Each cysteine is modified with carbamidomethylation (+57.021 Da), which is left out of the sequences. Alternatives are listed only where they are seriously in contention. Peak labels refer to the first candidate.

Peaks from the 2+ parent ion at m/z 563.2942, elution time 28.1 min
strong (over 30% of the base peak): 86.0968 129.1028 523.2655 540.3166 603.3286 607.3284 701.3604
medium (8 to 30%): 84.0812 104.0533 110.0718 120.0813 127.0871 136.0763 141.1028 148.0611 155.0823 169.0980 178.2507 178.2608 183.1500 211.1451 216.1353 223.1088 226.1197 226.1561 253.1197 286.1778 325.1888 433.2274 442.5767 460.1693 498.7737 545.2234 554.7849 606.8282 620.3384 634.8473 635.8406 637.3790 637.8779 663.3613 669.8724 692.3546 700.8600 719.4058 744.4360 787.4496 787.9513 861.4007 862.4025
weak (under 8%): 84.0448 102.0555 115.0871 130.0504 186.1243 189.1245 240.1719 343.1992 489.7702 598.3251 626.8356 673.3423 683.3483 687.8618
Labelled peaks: {"148.0611": "y1", "603.3286": "y4", "523.2655": "b5", "433.2274": "b7^2", "489.7702": "b8^2", "130.0504": "y1-18", "554.7849": "p-17^2", "84.0448": "immonium E-18", "86.0968": "immonium L/I", "102.0555": "immonium E"}
Proposed peptides:
1) RGPPDWRLE | strong, 90%
Formula: C50H76N16O14
Mass error: +1.0 ppm
Bonds covered: 3 of 8
From protein: Putative RNA-binding protein Luc7-like 1 (LUC7L, Q9NQ29)
Position in protein: 344-352
Taxon: Homo sapiens
Observed mass: 1124.574 Da
Order taken from the database: R1-D5, W6-R7

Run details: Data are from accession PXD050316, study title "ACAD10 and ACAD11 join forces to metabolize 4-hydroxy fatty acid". Sample organism: Homo sapiens. Experimental condition: material: cell lysate affinity pull-down; extract: anti-HA pull-down. The sample was digested using Glu-C. The spectra come from Orbitrap Fusion Lumos, and fragmentation was by HCD.